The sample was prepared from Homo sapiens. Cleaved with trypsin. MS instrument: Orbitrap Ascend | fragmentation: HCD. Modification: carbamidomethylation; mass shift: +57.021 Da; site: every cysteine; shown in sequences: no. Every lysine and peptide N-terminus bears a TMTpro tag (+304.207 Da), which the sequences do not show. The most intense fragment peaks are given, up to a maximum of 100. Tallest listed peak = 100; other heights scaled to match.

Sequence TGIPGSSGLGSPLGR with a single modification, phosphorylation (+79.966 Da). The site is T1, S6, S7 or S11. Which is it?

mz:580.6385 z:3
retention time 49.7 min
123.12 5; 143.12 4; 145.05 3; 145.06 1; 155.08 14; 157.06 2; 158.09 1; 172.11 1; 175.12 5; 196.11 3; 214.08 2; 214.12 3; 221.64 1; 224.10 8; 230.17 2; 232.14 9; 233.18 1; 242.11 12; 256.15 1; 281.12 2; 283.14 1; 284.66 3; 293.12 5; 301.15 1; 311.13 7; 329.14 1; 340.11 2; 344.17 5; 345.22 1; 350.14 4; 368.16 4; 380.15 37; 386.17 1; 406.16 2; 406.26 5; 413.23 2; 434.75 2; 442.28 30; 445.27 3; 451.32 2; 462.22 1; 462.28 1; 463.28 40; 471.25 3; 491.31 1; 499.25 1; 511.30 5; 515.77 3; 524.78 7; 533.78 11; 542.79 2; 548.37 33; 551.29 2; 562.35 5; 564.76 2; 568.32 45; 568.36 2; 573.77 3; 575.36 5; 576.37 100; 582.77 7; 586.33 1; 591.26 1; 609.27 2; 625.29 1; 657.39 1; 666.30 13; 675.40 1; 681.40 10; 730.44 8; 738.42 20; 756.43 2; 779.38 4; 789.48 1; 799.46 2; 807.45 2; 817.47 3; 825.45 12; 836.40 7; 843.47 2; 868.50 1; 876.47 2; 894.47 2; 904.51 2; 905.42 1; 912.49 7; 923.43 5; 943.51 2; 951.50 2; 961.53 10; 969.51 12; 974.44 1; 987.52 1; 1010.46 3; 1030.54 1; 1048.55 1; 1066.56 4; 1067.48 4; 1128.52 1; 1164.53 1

The evidence from y6+ at 666.30, y8+ at 836.40 and b8+ at 961.53 fits S11 and not S7. A modification at S11 accounts for y6+ at 666.30, y8+ at 836.40 and b8+ at 961.53, whereas one at S6 does not. The ions b2+ at 463.28, b3+ at 576.37 and y6+ at 666.30 fit S11 and not T1. The modification is on S11: TGIPGSSGLGS(ph)PLGR.

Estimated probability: 99%
Annotation: b3+ at 576.37, y6-H3PO4+ at 568.32, b2+ at 463.28, a3+ at 548.37, y4+ at 442.28, y8-H3PO4+ at 738.42, internal PG at 155.08, y6+ at 666.30, y9-H3PO4+ at 825.45, y11-H3PO4+ at 969.51, internal PGS at 242.11, y12-H3PO4++ at 533.78, y7-H3PO4+ at 681.40, b8+ at 961.53, y2+ at 232.14, b5+ at 730.44, internal PGS-H2O at 224.10, y8+ at 836.40, y12++ at 582.77, y10-H3PO4+ at 912.49, b1+ at 406.26, y9+ at 923.43, y5-H3PO4+ at 511.30, y1+ at 175.12, y12-H3PO4+ at 1066.56, y11+ at 1067.48, y7+ at 779.38, b6+ at 817.47, b2-H2O+ at 445.27, y6-H3PO4++ at 284.66, y10+ at 1010.46, y12-H2O++ at 573.77, b7+ at 904.51, y5+ at 609.27, y9-H3PO4++ at 413.23, b8-H2O+ at 943.51, b6-H2O+ at 799.46, internal PGSSG at 386.17, y12+ at 1164.53, internal PGSS at 329.14, y5-H3PO4++ at 256.15, internal PGSSGL at 499.25, y1-NH3+ at 158.09, y3+ at 345.22, a6+ at 789.48, y4++ at 221.64, y5-H2O+ at 591.26, internal GS at 145.06, y9++ at 462.22, y9-H2O+ at 905.42